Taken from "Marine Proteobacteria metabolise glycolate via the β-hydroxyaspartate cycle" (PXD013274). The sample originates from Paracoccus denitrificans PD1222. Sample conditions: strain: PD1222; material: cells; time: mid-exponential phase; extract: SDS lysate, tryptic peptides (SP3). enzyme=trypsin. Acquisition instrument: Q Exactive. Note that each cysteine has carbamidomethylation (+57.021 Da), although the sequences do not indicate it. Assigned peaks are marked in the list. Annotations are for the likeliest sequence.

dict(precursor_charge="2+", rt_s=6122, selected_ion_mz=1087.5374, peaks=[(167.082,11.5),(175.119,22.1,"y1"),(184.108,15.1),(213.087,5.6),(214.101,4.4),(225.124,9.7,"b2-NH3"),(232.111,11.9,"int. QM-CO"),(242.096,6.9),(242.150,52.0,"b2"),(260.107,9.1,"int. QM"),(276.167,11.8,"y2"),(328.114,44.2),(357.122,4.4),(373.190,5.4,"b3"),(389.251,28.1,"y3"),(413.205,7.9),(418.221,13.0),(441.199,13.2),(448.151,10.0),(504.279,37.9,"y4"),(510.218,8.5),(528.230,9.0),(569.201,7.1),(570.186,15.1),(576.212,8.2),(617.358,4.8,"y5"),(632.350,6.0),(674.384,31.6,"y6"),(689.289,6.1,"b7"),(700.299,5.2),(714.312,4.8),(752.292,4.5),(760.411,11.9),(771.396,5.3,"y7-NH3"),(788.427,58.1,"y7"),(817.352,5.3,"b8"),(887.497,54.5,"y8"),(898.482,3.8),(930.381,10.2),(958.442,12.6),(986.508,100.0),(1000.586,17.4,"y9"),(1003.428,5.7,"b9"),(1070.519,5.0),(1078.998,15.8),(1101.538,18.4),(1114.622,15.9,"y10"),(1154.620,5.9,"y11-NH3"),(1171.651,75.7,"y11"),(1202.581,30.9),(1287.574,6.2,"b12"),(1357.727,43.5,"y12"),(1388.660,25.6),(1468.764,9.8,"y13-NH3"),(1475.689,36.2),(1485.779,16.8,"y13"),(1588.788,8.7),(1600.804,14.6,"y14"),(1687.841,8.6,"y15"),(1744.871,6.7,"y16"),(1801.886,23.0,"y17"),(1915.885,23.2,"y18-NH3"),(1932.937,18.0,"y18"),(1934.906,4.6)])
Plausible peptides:
* LQMGGSDQWGNIVNGIDLTR | 0.99
Monoisotopic mass: 2173.0586 Da | Error: +0.8 ppm | Backbone bonds with an ion: 18 of 19 | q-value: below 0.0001 | Observed mass: 2173.060 Da | Residues the ladder does not order: L1-Q2